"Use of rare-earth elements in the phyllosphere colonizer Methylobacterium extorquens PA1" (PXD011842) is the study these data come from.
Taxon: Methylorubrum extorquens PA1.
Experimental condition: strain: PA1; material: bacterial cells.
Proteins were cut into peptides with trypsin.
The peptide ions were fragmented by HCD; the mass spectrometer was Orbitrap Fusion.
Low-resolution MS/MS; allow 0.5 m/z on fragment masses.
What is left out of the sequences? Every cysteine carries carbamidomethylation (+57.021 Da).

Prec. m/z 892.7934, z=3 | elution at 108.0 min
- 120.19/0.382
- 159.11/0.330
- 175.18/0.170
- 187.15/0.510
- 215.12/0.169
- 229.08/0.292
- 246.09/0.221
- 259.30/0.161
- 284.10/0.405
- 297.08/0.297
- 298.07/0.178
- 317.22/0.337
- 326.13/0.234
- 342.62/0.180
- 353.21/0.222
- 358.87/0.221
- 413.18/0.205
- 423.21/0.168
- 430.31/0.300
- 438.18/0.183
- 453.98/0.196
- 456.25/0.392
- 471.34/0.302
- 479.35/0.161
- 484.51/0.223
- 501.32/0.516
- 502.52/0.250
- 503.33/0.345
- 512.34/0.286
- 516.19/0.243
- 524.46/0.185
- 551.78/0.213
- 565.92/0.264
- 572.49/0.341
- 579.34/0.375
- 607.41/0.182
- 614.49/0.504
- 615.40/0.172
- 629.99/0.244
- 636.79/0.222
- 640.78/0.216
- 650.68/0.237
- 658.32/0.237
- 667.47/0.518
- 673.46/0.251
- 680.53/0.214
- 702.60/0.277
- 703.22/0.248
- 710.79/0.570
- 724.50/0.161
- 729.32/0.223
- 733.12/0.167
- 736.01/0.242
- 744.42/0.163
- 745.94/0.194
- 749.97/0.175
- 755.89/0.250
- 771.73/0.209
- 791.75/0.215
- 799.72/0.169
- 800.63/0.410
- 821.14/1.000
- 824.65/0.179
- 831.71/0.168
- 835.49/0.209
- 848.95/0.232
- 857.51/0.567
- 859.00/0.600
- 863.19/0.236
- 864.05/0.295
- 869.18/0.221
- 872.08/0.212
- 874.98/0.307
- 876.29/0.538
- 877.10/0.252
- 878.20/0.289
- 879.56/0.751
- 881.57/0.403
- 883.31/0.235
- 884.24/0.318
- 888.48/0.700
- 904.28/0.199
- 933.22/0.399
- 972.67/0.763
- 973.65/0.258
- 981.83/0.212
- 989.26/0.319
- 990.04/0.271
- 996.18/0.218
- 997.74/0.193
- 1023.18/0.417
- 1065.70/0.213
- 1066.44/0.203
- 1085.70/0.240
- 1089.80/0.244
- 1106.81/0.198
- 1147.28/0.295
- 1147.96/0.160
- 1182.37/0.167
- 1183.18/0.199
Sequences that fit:
1) SVPPMLLDGPGPTAEELDGWLAIAAR: 0.99
Modifications: none
Precursor mass error: -1.7 ppm
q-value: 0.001
From protein: Putative NAD(P)H nitroreductase (TK0001_3556, A0A2N9AS25)
Position in protein: 21-46
Protein's organism: Methylorubrum extorquens
Observed mass: 2675.358 Da
Order not fixed by the main ion series: S1-V2, P4-M5, L6-G9, P10-A14
Fragment ions: 159.11: immonium W, 175.18: y1, 187.15: b2, 246.09: y2, 284.10: b3, 317.22: y3, 353.21: a4, 430.31: y4, 501.32: y5, 512.34: b5, 614.49: y6, 615.40: y6 M+1, 667.47: b14^2, 800.63: y7, 835.49: y16^2 or b8-18, 857.51: y8, 884.24: y17^2, 972.67: y9, 973.65: y9 M+1, 1023.18: b20-18^2, 1085.70: y10